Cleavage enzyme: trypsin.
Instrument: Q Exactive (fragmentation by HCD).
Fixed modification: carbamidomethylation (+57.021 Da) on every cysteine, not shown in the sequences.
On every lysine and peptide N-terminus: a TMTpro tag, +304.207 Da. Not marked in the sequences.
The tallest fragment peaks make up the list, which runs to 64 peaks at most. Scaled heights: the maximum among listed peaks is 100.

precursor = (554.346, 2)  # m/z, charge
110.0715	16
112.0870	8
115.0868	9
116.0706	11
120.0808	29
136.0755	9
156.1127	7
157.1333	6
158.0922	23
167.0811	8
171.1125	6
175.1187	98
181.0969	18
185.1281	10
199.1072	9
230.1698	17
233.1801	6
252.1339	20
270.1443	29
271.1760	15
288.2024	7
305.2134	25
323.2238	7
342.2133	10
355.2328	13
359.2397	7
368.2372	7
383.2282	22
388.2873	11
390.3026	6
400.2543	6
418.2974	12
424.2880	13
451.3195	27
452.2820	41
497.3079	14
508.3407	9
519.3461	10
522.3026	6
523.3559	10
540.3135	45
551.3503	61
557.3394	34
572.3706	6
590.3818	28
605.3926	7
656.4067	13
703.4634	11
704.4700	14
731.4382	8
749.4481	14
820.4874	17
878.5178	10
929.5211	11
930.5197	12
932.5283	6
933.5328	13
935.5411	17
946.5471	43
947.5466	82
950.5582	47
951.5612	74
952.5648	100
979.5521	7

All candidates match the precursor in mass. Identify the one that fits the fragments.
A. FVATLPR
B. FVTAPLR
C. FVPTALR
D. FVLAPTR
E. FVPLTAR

Option C: FVPTALR. b and y ions matched: 5 for A, 7 for B, 9 for C, 5 for D and 5 for E.

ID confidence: probable
Fragment assignments: 175.1187 y1 | 288.2024 y2 | 359.2397 y3 | 557.3394 y5 | 656.4067 y6 | 452.2820 b1 | 551.3503 b2 | 749.4481 b4 | 820.4874 b5 | 158.0922 y1-NH3 | 271.1760 y2-NH3 | 342.2133 y3-NH3 | 540.3135 y5-NH3 | 731.4382 b4-H2O | 424.2880 a1 | 523.3559 a2 | 252.1339 internal PTA-H2O | 270.1443 internal PTA | 383.2282 internal PTAL | 112.0870 imm R-NH3 | 120.0808 imm F | 305.2134 whole tag